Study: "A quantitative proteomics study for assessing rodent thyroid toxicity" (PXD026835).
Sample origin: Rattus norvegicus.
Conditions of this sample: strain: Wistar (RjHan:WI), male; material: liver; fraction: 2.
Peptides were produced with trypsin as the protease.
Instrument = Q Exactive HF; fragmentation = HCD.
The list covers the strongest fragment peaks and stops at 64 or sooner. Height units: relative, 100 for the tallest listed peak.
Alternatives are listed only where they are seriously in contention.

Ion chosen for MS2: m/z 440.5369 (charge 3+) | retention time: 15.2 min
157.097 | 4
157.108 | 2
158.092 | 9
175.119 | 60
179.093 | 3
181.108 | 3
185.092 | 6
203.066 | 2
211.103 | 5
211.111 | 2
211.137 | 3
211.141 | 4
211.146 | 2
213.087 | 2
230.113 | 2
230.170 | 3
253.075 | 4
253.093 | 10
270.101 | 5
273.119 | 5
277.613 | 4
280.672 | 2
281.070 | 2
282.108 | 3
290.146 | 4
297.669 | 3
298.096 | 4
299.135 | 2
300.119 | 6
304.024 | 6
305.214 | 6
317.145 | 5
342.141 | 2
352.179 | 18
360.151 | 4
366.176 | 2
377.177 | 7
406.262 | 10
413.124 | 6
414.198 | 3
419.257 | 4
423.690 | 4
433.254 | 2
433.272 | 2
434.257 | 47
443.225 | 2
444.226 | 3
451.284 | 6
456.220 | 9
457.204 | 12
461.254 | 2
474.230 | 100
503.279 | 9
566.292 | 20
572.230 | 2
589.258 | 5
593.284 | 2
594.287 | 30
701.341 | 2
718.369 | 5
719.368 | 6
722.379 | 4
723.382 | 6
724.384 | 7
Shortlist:
#1 (tmtpro)-EC(cam)HDPSDR, 0.99
Modifications: a TMTpro tag on the N-terminus and carbamidomethylation on C2 | Bonds covered: 7 of 7 | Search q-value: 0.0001 | Protein's organism: Rattus norvegicus | Measured neutral mass: 1318.589 Da | Residues whose order the peaks leave open: none
Annotation:
157.097 | 4 PS-CO internal
157.108 | 2 y1-H2O
158.092 | 9 y1-NH3
175.119 | 60 y1
179.093 | 3 n/a
181.108 | 3 n/a
185.092 | 6 PS internal
203.066 | 2 SD internal
211.103 | 5 n/a
211.111 | 2 n/a
211.137 | 3 n/a
211.141 | 4 n/a
211.146 | 2 n/a
213.087 | 2 DP internal
230.113 | 2 n/a
230.170 | 3 n/a
253.075 | 4 n/a
253.093 | 10 HD internal
270.101 | 5 C(cam)H-CO internal
273.119 | 5 y2-NH3
277.613 | 4 n/a
280.672 | 2 n/a
281.070 | 2 n/a
282.108 | 3 DPS-H2O internal
290.146 | 4 y2
297.669 | 3 n/a
298.096 | 4 C(cam)H internal
299.135 | 2 n/a
300.119 | 6 DPS internal
304.024 | 6 n/a
305.214 | 6 whole tag
317.145 | 5 n/a
342.141 | 2 n/a
352.179 | 18 n/a
360.151 | 4 y3-NH3
366.176 | 2 b3^2+
377.177 | 7 y3
406.262 | 10 a1
413.124 | 6 C(cam)HD internal
414.198 | 3 n/a
419.257 | 4 n/a
423.690 | 4 b4^2+
433.254 | 2 n/a
433.272 | 2 n/a
434.257 | 47 b1
443.225 | 2 n/a
444.226 | 3 n/a
451.284 | 6 n/a
456.220 | 9 y4-H2O
457.204 | 12 y4-NH3
461.254 | 2 n/a
474.230 | 100 y4
503.279 | 9 n/a
566.292 | 20 a2
572.230 | 2 y5-NH3
589.258 | 5 y5
593.284 | 2 n/a
594.287 | 30 b2
701.341 | 2 n/a
718.369 | 5 n/a
719.368 | 6 n/a
722.379 | 4 n/a
723.382 | 6 n/a
724.384 | 7 n/a